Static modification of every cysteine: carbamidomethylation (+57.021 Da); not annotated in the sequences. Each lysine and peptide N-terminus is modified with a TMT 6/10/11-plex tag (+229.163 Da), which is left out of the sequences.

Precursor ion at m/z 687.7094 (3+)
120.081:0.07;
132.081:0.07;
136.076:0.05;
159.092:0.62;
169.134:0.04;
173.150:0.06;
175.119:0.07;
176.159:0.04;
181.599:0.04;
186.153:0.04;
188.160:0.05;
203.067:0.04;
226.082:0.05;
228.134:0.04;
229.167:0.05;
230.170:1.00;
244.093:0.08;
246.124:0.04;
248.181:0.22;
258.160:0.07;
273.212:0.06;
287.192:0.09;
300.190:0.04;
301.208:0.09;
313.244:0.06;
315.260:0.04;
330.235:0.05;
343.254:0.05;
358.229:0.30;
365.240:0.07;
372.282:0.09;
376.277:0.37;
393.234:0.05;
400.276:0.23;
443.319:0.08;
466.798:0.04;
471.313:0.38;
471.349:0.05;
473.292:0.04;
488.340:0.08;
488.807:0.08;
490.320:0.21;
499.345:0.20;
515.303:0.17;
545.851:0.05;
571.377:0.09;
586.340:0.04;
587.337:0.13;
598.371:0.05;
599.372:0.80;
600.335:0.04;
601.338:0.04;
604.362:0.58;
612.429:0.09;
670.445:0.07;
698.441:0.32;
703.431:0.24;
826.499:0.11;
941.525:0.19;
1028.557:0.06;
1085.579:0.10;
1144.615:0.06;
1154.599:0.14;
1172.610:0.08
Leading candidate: QLQVQDSGSWVNNK, probability 99%
PTMs: only the fixed ones
Elemental formula: C84[13C]8H147N23[15N]2O28
Backbone bonds with an ion: 13 of 13
Species: Rattus norvegicus
Precursor neutral mass: 2060.106 Da
Order not fixed by the main ion series: none
Annotation:
120.081:0.07 (n/a);
132.081:0.07 (n/a);
136.076:0.05 (n/a);
159.092:0.62 (immonium W);
169.134:0.04 (n/a);
173.150:0.06 (n/a);
175.119:0.07 (n/a);
176.159:0.04 (n/a);
181.599:0.04 (n/a);
186.153:0.04 (n/a);
188.160:0.05 (n/a);
203.067:0.04 (internal-DS);
226.082:0.05 (n/a);
228.134:0.04 (internal-QV);
229.167:0.05 (n/a);
230.170:1.00 (intact tag);
244.093:0.08 (internal-QD);
246.124:0.04 (n/a);
248.181:0.22 (n/a);
258.160:0.07 (n/a);
273.212:0.06 (n/a);
287.192:0.09 (n/a);
300.190:0.04 (n/a);
301.208:0.09 (n/a);
313.244:0.06 (n/a);
315.260:0.04 (n/a);
330.235:0.05 (a1);
343.254:0.05 (n/a);
358.229:0.30 (b1);
365.240:0.07 (n/a);
372.282:0.09 (n/a);
376.277:0.37 (y1);
393.234:0.05 (n/a);
400.276:0.23 (n/a);
443.319:0.08 (a2);
466.798:0.04 (n/a);
471.313:0.38 (b2);
471.349:0.05 (n/a);
473.292:0.04 (y2-NH3);
488.340:0.08 (n/a);
488.807:0.08 (n/a);
490.320:0.21 (y2);
499.345:0.20 (n/a);
515.303:0.17 (n/a);
545.851:0.05 (n/a);
571.377:0.09 (a3);
586.340:0.04 (n/a);
587.337:0.13 (y3-NH3);
598.371:0.05 (n/a);
599.372:0.80 (b3);
600.335:0.04 (n/a);
601.338:0.04 (n/a);
604.362:0.58 (y3);
612.429:0.09 (n/a);
670.445:0.07 (a4);
698.441:0.32 (b4);
703.431:0.24 (y4);
826.499:0.11 (b5);
941.525:0.19 (b6);
1028.557:0.06 (b7);
1085.579:0.10 (b8);
1144.615:0.06 (a9);
1154.599:0.14 (b9-H2O);
1172.610:0.08 (b9)

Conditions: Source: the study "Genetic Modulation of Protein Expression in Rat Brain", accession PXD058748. Taxon: Rattus norvegicus. Conditions of this sample: material: whole brain. The peptides come from proteins digested with trypsin. Setup: Orbitrap Fusion, HCD.